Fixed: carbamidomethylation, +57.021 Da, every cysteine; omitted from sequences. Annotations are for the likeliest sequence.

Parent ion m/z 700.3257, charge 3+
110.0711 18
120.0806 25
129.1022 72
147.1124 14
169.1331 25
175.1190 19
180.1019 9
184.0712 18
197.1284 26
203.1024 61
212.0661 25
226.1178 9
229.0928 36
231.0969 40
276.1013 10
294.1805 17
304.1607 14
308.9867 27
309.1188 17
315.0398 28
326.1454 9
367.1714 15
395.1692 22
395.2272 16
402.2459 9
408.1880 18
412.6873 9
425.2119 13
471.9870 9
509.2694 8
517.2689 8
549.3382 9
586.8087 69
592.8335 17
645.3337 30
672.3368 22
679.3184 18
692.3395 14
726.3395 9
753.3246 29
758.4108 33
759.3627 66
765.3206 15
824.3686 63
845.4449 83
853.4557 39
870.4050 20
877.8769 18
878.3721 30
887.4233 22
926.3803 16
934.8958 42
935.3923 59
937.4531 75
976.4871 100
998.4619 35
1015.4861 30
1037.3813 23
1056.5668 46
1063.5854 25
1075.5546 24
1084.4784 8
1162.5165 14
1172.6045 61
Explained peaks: 937.4531 is b9, 129.1022 is y1-H2O, 759.3627 is y6, 824.3686 is b8, 998.4619 is y8-NH3, 1015.4861 is y8, 753.3246 is b7, 120.0806 is F immonium, 395.1692 is b4, 672.3368 is y5, 887.4233 is y7, 870.4050 is y7-NH3, 110.0711 is H immonium, 294.1805 is y2, 395.2272 is y3, 367.1714 is a4, 1162.5165 is y9, 147.1124 is y1, 412.6873 is b8^2, 1084.4784 is b10, 509.2694 is y4
Candidate peptides:
1. GAEHPNFALM[Oxidation]QQSYNTFK, 0.99
Modifications: oxidation on M10; Monoisotopic mass: 2097.9578 Da; Intensity explained: 33%; Cleavages seen: 12 of 17; Source protein: Gamma-tubulin complex component 6 (TUBGCP6, Q96RT7); Residues: 1764-1781; Precursor neutral mass: 2097.955 Da; Residues the ladder does not order: G1-H4, P5-F7

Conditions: The biological material was derived from Homo sapiens. For digestion, trypsin was used. The fragmentation method was HCD.